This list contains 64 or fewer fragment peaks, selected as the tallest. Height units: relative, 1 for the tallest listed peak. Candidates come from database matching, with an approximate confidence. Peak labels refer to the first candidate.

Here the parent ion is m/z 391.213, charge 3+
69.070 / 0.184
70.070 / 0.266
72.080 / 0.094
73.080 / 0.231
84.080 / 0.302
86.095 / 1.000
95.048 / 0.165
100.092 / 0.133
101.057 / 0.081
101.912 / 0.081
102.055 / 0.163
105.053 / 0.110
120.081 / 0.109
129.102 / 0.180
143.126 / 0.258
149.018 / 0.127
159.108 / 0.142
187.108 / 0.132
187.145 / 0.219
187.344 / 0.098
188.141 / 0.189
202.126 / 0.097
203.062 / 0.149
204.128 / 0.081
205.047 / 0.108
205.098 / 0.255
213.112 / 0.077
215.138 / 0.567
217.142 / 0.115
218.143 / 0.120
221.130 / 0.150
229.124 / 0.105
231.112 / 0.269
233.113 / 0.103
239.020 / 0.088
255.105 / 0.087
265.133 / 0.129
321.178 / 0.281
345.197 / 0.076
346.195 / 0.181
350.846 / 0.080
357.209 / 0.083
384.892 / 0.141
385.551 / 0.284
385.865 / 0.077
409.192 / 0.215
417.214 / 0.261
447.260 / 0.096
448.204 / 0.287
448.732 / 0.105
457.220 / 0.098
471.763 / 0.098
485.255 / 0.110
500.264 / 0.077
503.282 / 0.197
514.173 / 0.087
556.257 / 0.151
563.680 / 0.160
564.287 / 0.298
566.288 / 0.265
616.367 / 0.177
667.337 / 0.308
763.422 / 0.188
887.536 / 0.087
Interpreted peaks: y4 503.282; y5 +L 616.367; y6 +F 763.422; b3 +DRH 409.192; b3 2+ 205.098; b4 +F 556.257; y1-H2O 129.102; y3-NH3 357.209; b2-NH3 255.105; b7-NH3 2+ 448.204; imm. K-NH3 84.080; imm. L/I 86.095; imm. E 102.055; imm. F 120.081
Call: DRHFLENLK
Assignment confidence: highly likely, 90%
Lower-ranked matches: none in contention
Mods: none
Molecular formula: C52H82N16O15
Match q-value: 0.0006
Order not fixed by the main ion series: D1-H3, E6-K9

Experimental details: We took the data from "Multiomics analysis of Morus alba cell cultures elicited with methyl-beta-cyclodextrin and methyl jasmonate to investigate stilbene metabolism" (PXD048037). Sample from Morus alba. Sample conditions: material: suspension culture cells; extract: total protein, phenol extraction, tryptic digest. Proteins were proteolysed with trypsin. Instrument: 6550 iFunnel Q-TOF LC/MS (fragmentation by CID).